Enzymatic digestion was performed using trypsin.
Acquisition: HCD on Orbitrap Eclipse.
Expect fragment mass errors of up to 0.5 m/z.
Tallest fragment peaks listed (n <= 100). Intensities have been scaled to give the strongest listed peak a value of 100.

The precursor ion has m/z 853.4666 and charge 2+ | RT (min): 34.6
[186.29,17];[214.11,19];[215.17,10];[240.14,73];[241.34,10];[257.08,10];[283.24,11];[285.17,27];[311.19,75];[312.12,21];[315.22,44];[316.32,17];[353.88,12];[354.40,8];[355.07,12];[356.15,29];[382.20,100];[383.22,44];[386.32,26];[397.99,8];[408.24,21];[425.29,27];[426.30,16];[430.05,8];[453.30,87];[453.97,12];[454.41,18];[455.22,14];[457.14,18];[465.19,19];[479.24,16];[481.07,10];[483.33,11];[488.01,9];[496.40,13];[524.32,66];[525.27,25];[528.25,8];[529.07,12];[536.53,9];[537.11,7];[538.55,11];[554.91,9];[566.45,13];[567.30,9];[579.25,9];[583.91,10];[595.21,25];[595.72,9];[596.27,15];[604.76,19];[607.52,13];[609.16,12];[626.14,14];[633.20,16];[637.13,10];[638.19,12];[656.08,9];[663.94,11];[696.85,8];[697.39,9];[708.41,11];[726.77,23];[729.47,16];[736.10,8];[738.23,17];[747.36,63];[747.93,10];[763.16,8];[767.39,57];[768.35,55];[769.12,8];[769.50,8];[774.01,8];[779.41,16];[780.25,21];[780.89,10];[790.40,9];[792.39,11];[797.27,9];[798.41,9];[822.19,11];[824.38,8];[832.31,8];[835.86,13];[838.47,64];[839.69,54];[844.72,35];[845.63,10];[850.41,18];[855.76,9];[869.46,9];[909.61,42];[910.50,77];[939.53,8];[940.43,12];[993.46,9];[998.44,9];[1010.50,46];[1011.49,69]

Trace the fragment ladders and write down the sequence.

The precursor, m/z 853.4666 with charge state 2+, has neutral mass 1704.919 Da.

The y series is read from the C-terminus and starts from water plus a proton (19.018):
y? 315.22: +296.20 = an open gap
y? 386.32: +71.10 = A
y? 457.14: +70.82 = A
y? 528.25: +71.11 = A
y? 767.39: +239.14 = an open gap
y? 838.47: +71.08 = A
y? 909.61: +71.14 = A
y? 1010.50: +100.89 = T
Intact peptide (MH+) less the final y ion: 695.43 = an open gap

Beginning at a proton (1.007), read the b ions from the N-terminus:
b? 214.11: +213.10 = a gap that may be G + R, or N + V (this step gives no order)
b? 311.19: +97.08 = P
b? 382.20: +71.01 = A
b? 453.30: +71.10 = A
b? 524.32: +71.02 = A
b? 595.21: +70.89 = A
b? 939.53: +344.32 = an open gap

Between the cleavages of b 595.21 and y 1010.50, by the precursor mass: 101.22 = T

From these steps alone: <213.10>PAAAATTAA<239.14>AAA<296.20>.

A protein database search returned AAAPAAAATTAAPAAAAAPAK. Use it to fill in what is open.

213.10 = AAA (calculated 213.111)
239.14 = PAA (calculated 239.127)
296.20 = PAK (calculated 296.185)
Total: 1704.916 Da calculated, 1704.919 Da from the precursor.

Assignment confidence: confident, 99%
Annotation: 382.20 is b5 | 453.30 is b6 | 311.19 is b4 | 524.32 is b7 | 838.47 is y10 | 767.39 is y9 | 1010.50 is y12 | 315.22 is y3 | 909.61 is y11 | 844.72 is parent-H2O^2 | 425.29 is a6 | 386.32 is y4 | 595.21 is b8 | 525.27 is b7 isotope | 214.11 is b3 | 457.14 is y5 | 850.41 is b11-H2O | 779.41 is b10-H2O | 939.53 is b12 | 528.25 is y6 | 354.40 is a5